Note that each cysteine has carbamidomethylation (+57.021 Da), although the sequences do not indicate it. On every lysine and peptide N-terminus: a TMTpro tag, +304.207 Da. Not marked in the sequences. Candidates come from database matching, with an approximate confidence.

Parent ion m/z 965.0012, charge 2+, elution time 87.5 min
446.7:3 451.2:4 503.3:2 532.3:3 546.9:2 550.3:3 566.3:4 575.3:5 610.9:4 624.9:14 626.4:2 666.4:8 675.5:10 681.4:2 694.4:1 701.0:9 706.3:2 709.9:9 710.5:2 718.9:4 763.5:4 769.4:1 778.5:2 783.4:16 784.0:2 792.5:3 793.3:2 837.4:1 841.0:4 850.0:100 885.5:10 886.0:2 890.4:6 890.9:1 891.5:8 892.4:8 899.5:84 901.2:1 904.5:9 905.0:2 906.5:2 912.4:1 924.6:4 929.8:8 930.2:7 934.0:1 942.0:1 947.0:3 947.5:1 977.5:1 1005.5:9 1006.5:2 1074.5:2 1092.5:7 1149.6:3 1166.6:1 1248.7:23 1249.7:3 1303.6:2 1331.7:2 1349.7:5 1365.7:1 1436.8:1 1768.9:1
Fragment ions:
| m/z | ion |
|---|---|
| 681.4 | y_6 |
| 924.6 | y_9 |
| 626.4 | b_3 |
| 763.5 | b_4 |
| 1005.5 | b_6 |
| 1092.5 | b_7 |
| 1149.6 | b_8 |
| 1248.7 | b_9 |
| 624.9 | b_9++ |
| 1349.7 | b_10 |
| 675.5 | b_10++ |
| 718.9 | b_11++ |
| 792.5 | b_12++ |
| 850.0 | b_13++ |
| 899.5 | b_14++ |
| 906.5 | y_9-H2O |
| 1074.5 | b_7-H2O |
| 1331.7 | b_10-H2O |
| 709.9 | b_11-H2O++ |
| 783.4 | b_12-H2O++ |
| 1006.5 | b_6 isotope |
| 1249.7 | b_9 isotope |
Peptide candidates: {"GTYHELSGVTSFDVL": 0.99}
Mods: only the fixed ones; Elemental formula: C81[13C]7H134N18[15N]2O28; Theoretical neutral mass: 1927.9852 Da; Mass error: +1.4 ppm; Matched intensity: 69%; Bond coverage: 11 of 14; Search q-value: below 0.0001; Source protein: Uncharacterized protein (KY5_6033, A0A291QH70); Taxon: Streptomyces formicae; Neutral mass: 1927.988 Da

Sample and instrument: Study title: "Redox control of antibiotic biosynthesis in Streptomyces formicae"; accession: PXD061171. The biological material was derived from Streptomyces formicae. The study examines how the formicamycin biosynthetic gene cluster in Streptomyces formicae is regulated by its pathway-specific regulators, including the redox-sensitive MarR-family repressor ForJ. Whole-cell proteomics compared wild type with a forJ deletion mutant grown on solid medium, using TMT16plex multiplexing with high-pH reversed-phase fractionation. Sample details: material: whole-cell biomass; medium: SFM agar; time: 5 days growth. The sample was digested using trypsin. Measured on Orbitrap Eclipse (CID). The fragment scans are low resolution (about ±0.5 m/z).